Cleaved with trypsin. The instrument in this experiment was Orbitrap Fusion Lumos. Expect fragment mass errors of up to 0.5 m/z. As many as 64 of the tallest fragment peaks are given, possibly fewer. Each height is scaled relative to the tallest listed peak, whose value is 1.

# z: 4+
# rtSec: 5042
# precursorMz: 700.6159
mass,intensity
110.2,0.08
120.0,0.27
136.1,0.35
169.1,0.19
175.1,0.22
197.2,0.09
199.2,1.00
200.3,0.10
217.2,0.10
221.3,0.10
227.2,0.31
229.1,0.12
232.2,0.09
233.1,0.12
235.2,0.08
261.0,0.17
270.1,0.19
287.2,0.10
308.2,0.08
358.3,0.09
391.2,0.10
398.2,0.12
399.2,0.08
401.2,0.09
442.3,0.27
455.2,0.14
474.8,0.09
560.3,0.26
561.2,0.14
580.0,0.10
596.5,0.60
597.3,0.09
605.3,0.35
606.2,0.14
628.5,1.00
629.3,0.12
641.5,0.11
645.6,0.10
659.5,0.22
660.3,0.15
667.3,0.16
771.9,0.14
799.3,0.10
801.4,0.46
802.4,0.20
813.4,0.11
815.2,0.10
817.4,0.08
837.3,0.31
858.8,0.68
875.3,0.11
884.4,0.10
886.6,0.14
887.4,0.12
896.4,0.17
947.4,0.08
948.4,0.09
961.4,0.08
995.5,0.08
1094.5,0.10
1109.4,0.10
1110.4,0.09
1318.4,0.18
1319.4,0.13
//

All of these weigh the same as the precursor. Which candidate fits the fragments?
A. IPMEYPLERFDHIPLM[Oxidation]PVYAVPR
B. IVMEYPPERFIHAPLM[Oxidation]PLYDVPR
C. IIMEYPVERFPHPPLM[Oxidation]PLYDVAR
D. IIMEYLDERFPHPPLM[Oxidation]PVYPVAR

Choice D, IIMEYLDERFPHPPLM[Oxidation]PVYPVAR. b and y ions with a match: 13 for A, 7 for B, 8 for C and 20 for D.

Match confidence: 0.99
Annotation:
* 110.2 = Imm-H
* 120.0 = Imm-F
* 136.1 = Imm-Y
* 175.1 = y1+
* 199.2 = a2+
* 227.2 = b2+
* 229.1 = y2-NH3+
* 358.3 = b3+
* 401.2 = y7++
* 442.3 = y4+
* 474.8 = y8++
* 580.0 = y10++
* 605.3 = y5+
* 606.2 = y5+ isotope
* 628.5 = y11++
* 641.5 = y16+++
* 667.3 = b16+++
* 771.9 = y19+++
* 801.4 = y7+
* 802.4 = y7+ isotope
* 858.8 = y21+++
* 896.4 = y22+++
* 948.4 = y8+
* 961.4 = y16++